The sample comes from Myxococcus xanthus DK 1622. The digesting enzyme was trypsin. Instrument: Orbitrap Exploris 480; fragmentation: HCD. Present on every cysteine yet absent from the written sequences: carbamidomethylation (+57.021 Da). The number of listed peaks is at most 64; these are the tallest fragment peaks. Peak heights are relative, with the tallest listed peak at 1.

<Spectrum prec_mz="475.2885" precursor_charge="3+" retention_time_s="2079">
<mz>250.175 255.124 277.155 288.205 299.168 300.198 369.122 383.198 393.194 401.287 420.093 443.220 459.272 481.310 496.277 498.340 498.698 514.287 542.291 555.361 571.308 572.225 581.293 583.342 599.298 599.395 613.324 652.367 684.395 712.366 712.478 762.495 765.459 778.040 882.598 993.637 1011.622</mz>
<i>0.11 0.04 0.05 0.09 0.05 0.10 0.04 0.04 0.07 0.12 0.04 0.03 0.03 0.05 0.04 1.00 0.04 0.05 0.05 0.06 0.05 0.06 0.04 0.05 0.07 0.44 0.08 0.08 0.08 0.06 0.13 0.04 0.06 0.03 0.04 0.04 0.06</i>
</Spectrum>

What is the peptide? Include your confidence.
VALEEGLITPILR
Posterior probability: 0.99

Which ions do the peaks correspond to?
y2+ 288.21
y3+ 401.29
y4+ 498.34
y5+ 599.40
y5++ 300.20
y6+ 712.48
y9+ 1011.62
b5+ 542.29
b6+ 599.30
y4-NH3+ 481.31
b6-H2O+ 581.29
a5+ 514.29
a6+ 571.31

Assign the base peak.
m/z 498.340 = y4+; the last 4 residues (PILR), charge 1+.